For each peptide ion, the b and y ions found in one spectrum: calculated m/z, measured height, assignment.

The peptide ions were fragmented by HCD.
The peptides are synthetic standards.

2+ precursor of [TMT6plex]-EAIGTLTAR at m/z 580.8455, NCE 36
1. [175.1190, 100.0] (y1)
2. [246.1561, 10.0] (y2)
3. [347.2037, 7.0] (y3)
4. [359.2128, 53.0] (b1)
5. [430.2499, 53.0] (b2)
6. [460.2878, 6.0] (y4)
7. [543.3340, 47.0] (b3)
8. [561.3355, 4.0] (y5)
9. [600.3555, 47.0] (b4)
10. [618.3569, 37.0] (y6)
11. [701.4031, 100.0] (b5)
12. [731.4410, 22.0] (y7)
13. [802.4781, 69.0] (y8)
14. [814.4872, 41.0] (b6)
15. [915.5349, 29.0] (b7)

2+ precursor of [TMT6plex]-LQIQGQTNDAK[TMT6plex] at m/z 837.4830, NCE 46
1. [343.2543, 86.0] (b1)
2. [376.2757, 24.0] (y1)
3. [447.3128, 46.0] (y2)
4. [471.3128, 100.0] (b2)
5. [562.3398, 7.0] (y3)
6. [584.3969, 18.0] (b3)
7. [676.3827, 5.0] (y4)
8. [712.4555, 11.0] (b4)
9. [769.4769, 6.0] (b5)
10. [777.4304, 5.0] (y5)
11. [897.5355, 3.0] (b6)
12. [905.4890, 1.0] (y6)
13. [962.5104, 3.0] (y7)
14. [1090.5690, 1.0] (y8)
15. [1227.6531, 1.0] (b9)

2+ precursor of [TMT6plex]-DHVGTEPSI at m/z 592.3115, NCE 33
1. [132.1019, 1.0] (y1)
2. [219.1339, 18.0] (y2)
3. [316.1867, 100.0] (y3)
4. [319.6766, 9.0] (b4^2)
5. [345.1971, 6.0] (b1)
6. [370.2004, 11.0] (b5^2)
7. [434.7217, 43.0] (b6^2)
8. [445.2293, 2.0] (y4)
9. [482.2561, 24.0] (b2)
10. [483.2481, 21.0] (b7^2)
11. [526.7642, 14.0] (b8^2)
12. [581.3245, 22.0] (b3)
13. [638.3459, 12.0] (b4)
14. [739.3936, 13.0] (b5)
15. [868.4362, 75.0] (b6)

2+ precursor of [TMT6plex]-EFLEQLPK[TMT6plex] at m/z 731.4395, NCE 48
1. [359.2128, 100.0] (b1)
2. [376.2757, 29.0] (y1)
3. [473.3285, 78.0] (y2)
4. [506.2812, 59.0] (b2)
5. [586.4125, 5.0] (y3)
6. [619.3653, 28.0] (b3)
7. [748.4079, 37.0] (b4)
8. [876.4664, 17.0] (b5)

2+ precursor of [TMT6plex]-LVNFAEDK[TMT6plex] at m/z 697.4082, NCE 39
1. [343.2543, 100.0] (b1)
2. [376.2757, 70.0] (y1)
3. [442.3227, 41.0] (b2)
4. [491.3027, 20.0] (y2)
5. [556.3656, 47.0] (b3)
6. [620.3453, 15.0] (y3)
7. [691.3824, 19.0] (y4)
8. [703.4340, 19.0] (b4)
9. [774.4711, 12.0] (b5)
10. [838.4508, 11.0] (y5)
11. [903.5137, 7.0] (b6)
12. [952.4937, 13.0] (y6)
13. [1018.5406, 11.0] (b7)
14. [1051.5621, 10.0] (y7)

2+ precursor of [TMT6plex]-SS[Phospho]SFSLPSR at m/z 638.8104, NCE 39
1. [175.1190, 100.0] (y1)
2. [262.1510, 8.0] (y2)
3. [317.2022, 39.0] (b1)
4. [359.2037, 69.0] (y3)
5. [472.2878, 26.0] (y4)
6. [484.2006, 7.0] (b2)
7. [559.3198, 23.0] (y5)
8. [571.2326, 3.0] (b3)
9. [706.3882, 13.0] (y6)
10. [718.3010, 6.0] (b4)
11. [793.4203, 33.0] (y7)
12. [805.3331, 2.0] (b5)
13. [918.4171, 1.0] (b6)

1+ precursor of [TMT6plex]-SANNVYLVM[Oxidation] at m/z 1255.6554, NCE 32
1. [166.0532, 2.0] (y1)
2. [265.1216, 3.0] (y2)
3. [317.2022, 7.0] (b1)
4. [388.2393, 7.0] (b2)
5. [502.2823, 14.0] (b3)
6. [616.3252, 67.0] (b4)
7. [715.3936, 83.0] (b5)
8. [878.4570, 100.0] (b6)
9. [991.5410, 75.0] (b7)
10. [1090.6094, 33.0] (b8)

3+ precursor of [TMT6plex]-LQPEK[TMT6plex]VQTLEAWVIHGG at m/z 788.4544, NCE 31
1. [270.1197, 83.1] (y3)
2. [343.2543, 9.2] (b1)
3. [383.2037, 16.9] (y4)
4. [471.3128, 13.8] (b2)
5. [482.2722, 4.6] (y5)
6. [527.8367, 4.6] (b5^2)
7. [577.3709, 7.7] (b6^2)
8. [641.4002, 10.8] (b7^2)
9. [691.9240, 6.2] (b8^2)
10. [748.4661, 9.2] (b9^2)
11. [812.9874, 35.4] (b10^2)
12. [848.5059, 98.4] (b11^2)
13. [941.5456, 76.9] (b12^2)
14. [947.0252, 4.6] (y15^2)
15. [991.0798, 100.0] (b13^2)
16. [1047.6218, 58.4] (b14^2)

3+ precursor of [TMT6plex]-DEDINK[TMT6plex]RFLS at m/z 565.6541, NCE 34
1. [106.0499, 2.0] (y1)
2. [219.1339, 3.0] (y2)
3. [345.1971, 12.0] (b1)
4. [440.2843, 3.0] (y5^2)
5. [474.2397, 8.0] (b2)
6. [522.3035, 2.0] (y4)
7. [553.8478, 100.0] (y7^2)
8. [587.3294, 11.0] (b6^2)
9. [589.2667, 62.0] (b3)
10. [611.3613, 9.0] (y8^2)
11. [675.8826, 10.0] (y9^2)
12. [702.3508, 4.0] (b4)
13. [738.9142, 1.0] (b8^2)

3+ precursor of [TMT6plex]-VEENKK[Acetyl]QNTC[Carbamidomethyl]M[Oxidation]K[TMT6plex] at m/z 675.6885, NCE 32
1. [262.1592, 5.0] (y2^2)
2. [342.1745, 25.0] (y3^2)
3. [376.2757, 52.0] (y1)
4. [392.6984, 28.0] (y4^2)
5. [449.7198, 11.0] (y5^2)
6. [500.2873, 37.0] (b6^2)
7. [513.7491, 7.0] (y6^2)
8. [523.3112, 60.0] (y2)
9. [564.3165, 36.0] (b7^2)
10. [598.8019, 11.0] (y7^2)
11. [621.3380, 33.0] (b8^2)
12. [662.8494, 13.0] (y8^2)
13. [671.8618, 28.0] (b9^2)
14. [683.3418, 100.0] (y3)
15. [784.3895, 64.0] (y4)
16. [829.4617, 22.0] (b5)
17. [898.4324, 62.0] (y5)
18. [999.5672, 29.0] (b6)
19. [1026.4910, 25.0] (y6)
20. [1127.6259, 19.0] (b7)
21. [1241.6687, 14.0] (b8)

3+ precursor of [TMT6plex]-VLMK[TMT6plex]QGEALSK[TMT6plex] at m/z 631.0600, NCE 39
1. [329.2386, 100.0] (b1)
2. [376.2757, 37.0] (y1)
3. [442.3227, 57.0] (b2)
4. [463.3078, 70.0] (y2)
5. [465.8142, 32.0] (b4^2)
6. [529.8434, 30.0] (b5^2)
7. [558.3542, 15.0] (b6^2)
8. [573.3632, 26.0] (b3)
9. [576.3918, 32.0] (y3)
10. [622.8755, 78.0] (b7^2)
11. [647.4290, 51.0] (y4)
12. [658.3940, 48.0] (b8^2)
13. [659.9084, 28.0] (y8^2)
14. [714.9361, 22.0] (b9^2)
15. [725.4286, 29.0] (y9^2)
16. [758.4521, 15.0] (b10^2)
17. [776.4716, 12.0] (y5)
18. [781.9706, 60.0] (y10^2)
19. [833.4930, 35.0] (y6)
20. [930.6211, 2.0] (b4)
21. [961.5516, 15.0] (y7)
22. [1244.7437, 3.0] (b7)
23. [1318.8094, 2.0] (y8)

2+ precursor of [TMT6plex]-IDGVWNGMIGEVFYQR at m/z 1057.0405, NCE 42
1. [175.1190, 52.0] (y1)
2. [303.1775, 10.0] (y2)
3. [343.2543, 44.0] (b1)
4. [458.2812, 100.0] (b2)
5. [466.2408, 10.0] (y3)
6. [515.3027, 71.0] (b3)
7. [613.3093, 14.0] (y4)
8. [614.3711, 51.0] (b4)
9. [712.3777, 23.0] (y5)
10. [800.4504, 18.0] (b5)
11. [898.4418, 12.0] (y7)
12. [914.4933, 14.0] (b6)
13. [971.5148, 31.0] (b7)
14. [1011.5258, 11.0] (y8)
15. [1102.5553, 16.0] (b8)
16. [1142.5663, 4.0] (y9)
17. [1199.5878, 13.0] (y10)
18. [1313.6307, 5.0] (y11)
19. [1499.7100, 6.0] (y12)
20. [1655.7999, 8.0] (y14)

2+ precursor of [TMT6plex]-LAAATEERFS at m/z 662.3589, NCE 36
1. [253.1183, 27.0] (y2)
2. [343.2543, 98.0] (b1)
3. [409.2194, 50.0] (y3)
4. [414.2914, 61.0] (b2)
5. [485.3285, 52.0] (b3)
6. [536.3034, 100.0] (b8^2)
7. [538.2620, 92.0] (y4)
8. [556.3656, 58.0] (b4)
9. [609.8376, 14.0] (b9^2)
10. [657.4133, 51.0] (b5)
11. [667.3046, 6.0] (y5)
12. [768.3522, 6.0] (y6)
13. [786.4559, 65.0] (b6)
14. [839.3893, 15.0] (y7)
15. [910.4265, 27.0] (y8)
16. [915.4985, 26.0] (b7)
17. [981.4636, 59.0] (y9)